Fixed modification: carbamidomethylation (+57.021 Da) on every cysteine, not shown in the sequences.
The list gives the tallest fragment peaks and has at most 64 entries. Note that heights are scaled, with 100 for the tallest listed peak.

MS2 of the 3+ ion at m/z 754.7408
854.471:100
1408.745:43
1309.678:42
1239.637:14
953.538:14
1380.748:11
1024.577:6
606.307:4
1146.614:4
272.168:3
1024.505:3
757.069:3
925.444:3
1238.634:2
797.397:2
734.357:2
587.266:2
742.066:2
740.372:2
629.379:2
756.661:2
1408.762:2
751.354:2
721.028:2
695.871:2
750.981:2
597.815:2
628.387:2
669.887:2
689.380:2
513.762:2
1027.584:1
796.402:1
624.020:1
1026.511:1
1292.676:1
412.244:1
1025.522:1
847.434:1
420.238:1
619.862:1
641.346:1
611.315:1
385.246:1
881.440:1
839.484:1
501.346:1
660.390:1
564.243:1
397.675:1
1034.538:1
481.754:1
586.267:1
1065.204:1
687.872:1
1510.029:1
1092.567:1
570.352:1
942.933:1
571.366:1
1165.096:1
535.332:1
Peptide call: YDGHLPIEVK[+86.0368]AVPEGSVIPR
Assignment confidence: 90%
Elemental formula: C103H164N26O31 | Theoretical neutral mass: 2261.2056 Da | Explained intensity: 76% | Backbone bonds with an ion: 10 of 19 | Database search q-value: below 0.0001 | Protein match: Nicotinamide phosphoribosyltransferase (Nampt, Q99KQ4) | Protein's organism: Mus musculus | Precursor neutral mass: 2261.201 Da | Order not shown by the fragments: Y1-L5, P6-I7, P13-E14, S16-I18, P19-R20
Annotated peaks: 272.168 (y2), 571.366 (y5), 628.387 (y6), 854.471 (y8), 953.538 (y9), 1024.577 (y10), 619.862 (y11++), 586.267 (b5), 796.402 (b7), 925.444 (b8), 1024.505 (b9), 1238.634 (b10), 1309.678 (b11), 1408.745 (b12), 660.390 (y12-H2O++), 611.315 (b10-NH3++), 1292.676 (b11-NH3), 695.871 (b12-H2O++), 881.440 (b16-NH3++), 1380.748 (a12), 385.246 (int(VK[+86.0368]A))

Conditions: The sample comes from Mus musculus. The sample: material: kidney. Proteins were digested with trypsin. Mass spectrometer used: timsTOF Pro. Charge deconvolution was applied to those fragments whose charge was readable.